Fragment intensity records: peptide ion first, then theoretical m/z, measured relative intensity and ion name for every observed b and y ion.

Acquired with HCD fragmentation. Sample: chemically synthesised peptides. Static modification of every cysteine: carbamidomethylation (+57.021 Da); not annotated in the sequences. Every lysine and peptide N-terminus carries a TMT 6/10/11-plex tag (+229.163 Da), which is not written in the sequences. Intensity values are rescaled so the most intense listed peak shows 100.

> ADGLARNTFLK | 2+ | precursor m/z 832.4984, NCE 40
301.21 27 b(1)
376.28 100 y(1)
407.24 3 b(6)(2+)
416.23 78 b(2)
473.26 34 b(3)
489.36 31 y(2)
504.31 3 y(6)(2+)
514.79 4 b(8)(2+)
586.34 39 b(4)
588.32 9 b(9)(2+)
624.88 78 y(9)(2+)
636.43 17 y(3)
657.38 21 b(5)
682.40 2 y(10)(2+)
737.48 11 y(4)
813.48 10 b(6)
851.52 14 y(5)
927.52 4 b(7)
1248.76 11 y(9)

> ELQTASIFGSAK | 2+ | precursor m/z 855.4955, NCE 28
359.21 100 b(1)
376.28 70 y(1)
447.31 32 y(2)
472.30 70 b(2)
534.34 28 y(3)
591.37 76 y(4)
600.36 79 b(3)
701.40 44 b(4)
738.43 100 y(5)
772.44 56 b(5)
851.52 31 y(6)
859.47 49 b(6)
938.55 53 y(7)
972.56 33 b(7)
1009.59 31 y(8)
1110.64 38 y(9)
1119.62 24 b(8)
1176.65 8 b(9)
1238.69 24 y(10)
1263.68 8 b(10)
1334.72 8 b(11)
1351.78 19 y(11)

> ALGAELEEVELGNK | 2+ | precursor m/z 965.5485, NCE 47
301.21 100 b(1)
376.28 20 y(1)
414.29 33 b(2)
471.31 47 b(3)
490.32 8 y(2)
542.35 31 b(4)
547.34 14 y(3)
660.42 7 y(4)
671.39 39 b(5)
784.48 10 b(6)
789.47 2 y(5)
888.54 1 y(6)
913.52 11 b(7)
1042.56 6 b(8)
1141.63 1 b(9)

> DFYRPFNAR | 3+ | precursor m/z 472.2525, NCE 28
175.12 28 y(1)
246.16 5 y(2)
302.66 27 y(5)(2+)
345.20 50 b(1)
360.20 8 y(3)
380.71 2 y(6)(2+)
406.22 99 b(4)(2+)
454.75 2 b(5)(2+)
462.25 5 y(7)(2+)
492.27 49 b(2)
507.27 10 y(4)
528.28 11 b(6)(2+)
535.78 95 y(8)(2+)
585.30 38 b(7)(2+)
604.32 100 y(5)
620.82 29 b(8)(2+)
655.33 18 b(3)

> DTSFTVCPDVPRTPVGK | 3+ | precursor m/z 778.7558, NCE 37
315.21 2 y(4)(2+)
345.20 27 b(1)
365.74 1 y(5)(2+)
376.28 12 y(1)
433.30 20 y(2)
443.79 1 y(6)(2+)
446.24 12 b(2)
492.31 20 y(7)(2+)
532.37 6 y(3)
533.28 15 b(3)
541.85 100 y(8)(2+)
629.42 39 y(4)
647.89 10 y(10)(2+)
680.35 20 b(4)
727.90 7 y(11)(2+)
730.47 16 y(5)
777.44 5 y(12)(2+)
781.39 34 b(5)
802.90 5 b(12)(2+)
827.96 7 y(13)(2+)
880.46 26 b(6)
901.50 5 y(14)(2+)
945.01 7 y(15)(2+)
951.49 1 b(15)(2+)
980.00 1 b(16)(2+)
983.62 7 y(7)
995.54 13 y(16)(2+)
1040.49 18 b(7)
1082.69 7 y(8)
1197.72 1 y(9)
1252.57 27 b(9)
1294.77 9 y(10)
1351.64 5 b(10)
1454.80 6 y(11)
1553.87 2 y(12)
1654.91 2 y(13)

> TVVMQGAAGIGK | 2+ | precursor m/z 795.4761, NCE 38
331.22 72 b(1)
376.28 27 y(1)
430.29 100 b(2)
433.30 74 y(2)
529.35 90 b(3)
546.38 16 y(3)
603.40 45 y(4)
660.40 43 b(4)
674.44 32 y(5)
745.48 14 y(6)
788.45 28 b(5)
802.50 49 y(7)
845.48 22 b(6)
916.51 20 b(7)
930.56 20 y(8)
987.55 13 b(8)
1044.57 16 b(9)
1061.60 29 y(9)
1157.66 8 b(10)
1160.67 14 y(10)
1214.68 2 b(11)
1259.73 7 y(11)

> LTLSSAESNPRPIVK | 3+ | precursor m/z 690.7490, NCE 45
343.25 99 b(1)
376.28 100 y(1)
444.30 49 b(2)
469.82 12 y(6)(2+)
475.34 53 y(2)
557.39 28 b(3)
570.36 7 y(8)(2+)
588.43 14 y(3)
644.42 28 b(4)
685.48 78 y(4)
731.45 28 b(5)
757.43 4 y(12)(2+)
802.49 28 b(6)
813.97 4 y(13)(2+)
864.50 5 y(14)(2+)
931.53 21 b(7)
938.63 7 y(6)
1018.56 8 b(8)
1132.60 9 b(9)
1268.75 5 y(9)
1426.82 5 y(11)
1513.85 9 y(12)

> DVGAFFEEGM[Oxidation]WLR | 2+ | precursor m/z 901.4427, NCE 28
175.12 60 y(1)
288.20 9 y(2)
345.20 100 b(1)
444.27 64 b(2)
474.28 4 y(3)
501.29 24 b(3)
572.32 38 b(4)
678.34 33 y(5)
719.39 33 b(5)
807.38 24 y(6)
866.46 21 b(6)
936.42 8 y(7)
995.50 30 b(7)
1083.49 10 y(8)
1124.55 24 b(8)
1181.57 5 b(9)
1301.60 3 y(10)
1358.62 11 y(11)
1457.69 7 y(12)
1627.77 2 b(12)

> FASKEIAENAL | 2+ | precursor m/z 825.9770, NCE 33
203.14 3 y(2)
317.18 2 y(3)
377.24 14 b(1)
448.28 8 b(2)
511.31 32 b(5)(2+)
517.26 1 y(5)
535.31 3 b(3)
567.85 39 b(6)(2+)
603.37 37 b(7)(2+)
667.89 61 b(8)(2+)
724.91 100 b(9)(2+)
760.43 77 b(10)(2+)
892.57 2 b(4)
1021.61 4 b(5)
1116.65 1 y(8)
1134.69 4 b(6)
1203.68 3 y(9)
1205.73 3 b(7)
1274.72 5 y(10)
1334.77 3 b(8)

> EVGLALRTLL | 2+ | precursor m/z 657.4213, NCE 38
132.10 6 y(1)
245.19 16 y(2)
346.23 2 y(3)
359.21 98 b(1)
458.28 34 b(2)
484.81 79 b(7)(2+)
502.33 10 y(4)
515.30 24 b(3)
535.33 34 b(8)(2+)
591.87 43 b(9)(2+)
615.42 6 y(5)
628.39 57 b(4)
686.46 17 y(6)
699.42 100 b(5)
799.54 8 y(7)
812.51 32 b(6)
856.56 42 y(8)
955.63 55 y(9)

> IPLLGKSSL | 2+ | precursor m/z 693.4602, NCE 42
343.25 100 b(1)
440.31 5 b(2)
522.34 3 y(8)(2+)
540.88 2 b(6)(2+)
553.39 10 b(3)
584.40 2 b(7)(2+)
663.42 9 y(4)
666.48 5 b(4)
720.45 35 y(5)
723.50 2 b(5)
833.53 24 y(6)
946.61 9 y(7)
1043.67 64 y(8)

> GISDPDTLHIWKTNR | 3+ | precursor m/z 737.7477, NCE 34
175.12 14 y(1)
287.19 10 b(1)
289.16 3 y(2)
374.24 1 y(4)(2+)
390.21 5 y(3)
400.28 9 b(2)
467.28 3 y(5)(2+)
487.31 6 b(3)
523.82 4 y(6)(2+)
583.31 13 b(9)(2+)
592.35 18 y(7)(2+)
602.33 100 b(4)
639.85 4 b(10)(2+)
648.89 6 y(8)(2+)
699.41 33 y(9)(2+)
747.47 6 y(4)
756.93 1 y(10)(2+)
805.45 68 y(11)(2+)
814.41 24 b(6)
862.97 3 y(12)(2+)
906.48 3 y(13)(2+)
911.52 1 b(12)(2+)
915.46 8 b(7)
933.55 19 y(5)
963.03 3 y(14)(2+)
1019.06 5 b(14)(2+)
1028.55 28 b(8)
1046.63 11 y(6)
1183.69 6 y(7)

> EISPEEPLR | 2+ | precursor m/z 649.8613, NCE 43
175.12 95 y(1)
288.20 3 y(2)
359.21 100 b(1)
370.70 1 y(6)(2+)
385.26 95 y(3)
472.30 43 b(2)
514.30 29 y(4)
559.33 74 b(3)
643.34 3 y(5)
656.38 3 b(4)
740.39 23 y(6)
785.42 26 b(5)
827.43 9 y(7)
914.47 19 b(6)
940.51 14 y(8)
1011.52 2 b(7)

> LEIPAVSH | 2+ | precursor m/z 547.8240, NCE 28
156.08 86 y(1)
243.11 80 y(2)
342.18 8 y(3)
343.25 5 b(1)
413.21 2 y(4)
472.30 20 b(2)
510.27 12 y(5)
585.38 71 b(3)
623.35 3 y(6)
682.43 5 b(4)
753.47 76 b(5)
852.54 100 b(6)
939.57 89 b(7)